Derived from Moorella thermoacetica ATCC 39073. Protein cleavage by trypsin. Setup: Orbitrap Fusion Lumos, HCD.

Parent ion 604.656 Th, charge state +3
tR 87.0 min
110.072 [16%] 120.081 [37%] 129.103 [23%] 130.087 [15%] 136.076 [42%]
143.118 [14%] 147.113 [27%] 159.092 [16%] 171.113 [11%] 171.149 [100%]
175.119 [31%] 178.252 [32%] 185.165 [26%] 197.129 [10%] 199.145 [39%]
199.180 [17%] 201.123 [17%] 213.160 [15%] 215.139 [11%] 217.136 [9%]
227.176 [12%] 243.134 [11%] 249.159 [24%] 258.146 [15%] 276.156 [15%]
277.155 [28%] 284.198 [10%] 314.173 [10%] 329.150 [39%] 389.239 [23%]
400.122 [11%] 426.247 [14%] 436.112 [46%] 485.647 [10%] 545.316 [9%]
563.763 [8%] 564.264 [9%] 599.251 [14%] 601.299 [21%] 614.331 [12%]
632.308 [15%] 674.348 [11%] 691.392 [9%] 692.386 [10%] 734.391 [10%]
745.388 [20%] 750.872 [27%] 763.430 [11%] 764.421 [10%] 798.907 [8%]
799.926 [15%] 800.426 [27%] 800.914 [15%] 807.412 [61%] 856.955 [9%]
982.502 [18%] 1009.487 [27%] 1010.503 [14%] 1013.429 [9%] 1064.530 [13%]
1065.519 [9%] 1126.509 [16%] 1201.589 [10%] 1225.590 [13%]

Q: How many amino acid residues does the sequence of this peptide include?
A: A total of 16 residues.

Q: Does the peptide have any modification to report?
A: No, there is none to report.

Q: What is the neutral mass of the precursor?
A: First m/z − 1.00728, then × 3: 1810.946 Da.

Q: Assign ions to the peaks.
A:
a2	171.149
y14^2	807.412
b2	199.145
immonium F	120.081
y13^2	750.872
y1	147.113
y1-H2O	129.103
y3	389.239
y10^2	601.299
immonium H	110.072
y2	276.156
y2-H2O	258.146
y1-NH3	130.087
y9	1064.530
y10	1201.589
int. LGI	284.198
y15^2	856.955
y14-NH3^2	798.907

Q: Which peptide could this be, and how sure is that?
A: VVLGIEHNDFEAVLEK [very strong, 99%]

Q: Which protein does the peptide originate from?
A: Pyruvate, phosphate dikinase (Moth_0607, Q2RKV2), residues 145 to 160 (shared; other genes: 1).

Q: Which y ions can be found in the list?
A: y1, y2, y3, y9, y10, y13, y14 and y15.

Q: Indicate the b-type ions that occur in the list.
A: b2.